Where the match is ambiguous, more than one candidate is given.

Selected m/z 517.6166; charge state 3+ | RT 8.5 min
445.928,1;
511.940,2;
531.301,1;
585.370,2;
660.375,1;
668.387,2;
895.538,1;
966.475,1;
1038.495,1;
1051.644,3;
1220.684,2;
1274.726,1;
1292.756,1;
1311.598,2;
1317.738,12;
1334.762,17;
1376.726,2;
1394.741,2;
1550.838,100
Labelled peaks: 511.94 [parent-NH3³⁺]; 585.37 [y5]; 895.54 [y8]; 966.48 [b9]; 1051.64 [y9]; 1220.68 [y11-NH3]; 1317.74 [y12-NH3]; 1334.76 [y12]; 1376.73 [b13]; 1550.84 [parent]
Leading candidate: SEPADRPGRVPLTR
Conf.: 90%
Theoretical neutral mass: 1549.8325 Da
Explained intensity: 92%
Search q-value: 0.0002
Protein: Microtubule-associated protein 1S (Map1s, Q8C052)
Protein positions: 815-828
Taxon: Mus musculus
Neutral mass: 1549.828 Da
Order not shown by the fragments: S1-E2, P3-D5, P7-R9, V10-T13

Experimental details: Biological source: Mus musculus. Brain tissue sonicated in urea/SDS lysis buffer, lipid and nucleic acid removal, pre-clearing, enrichment of azide-labelled proteins on DBCO agarose beads, digestion, desalting; nanoElute C18 25 cm, 32 min gradient, timsTOF Pro DDA-PASEF. The sample: extract: BONCAT-labelled protein enrichment (DBCO beads). Proteins were cut into peptides with trypsin. These spectra were measured on timsTOF Pro.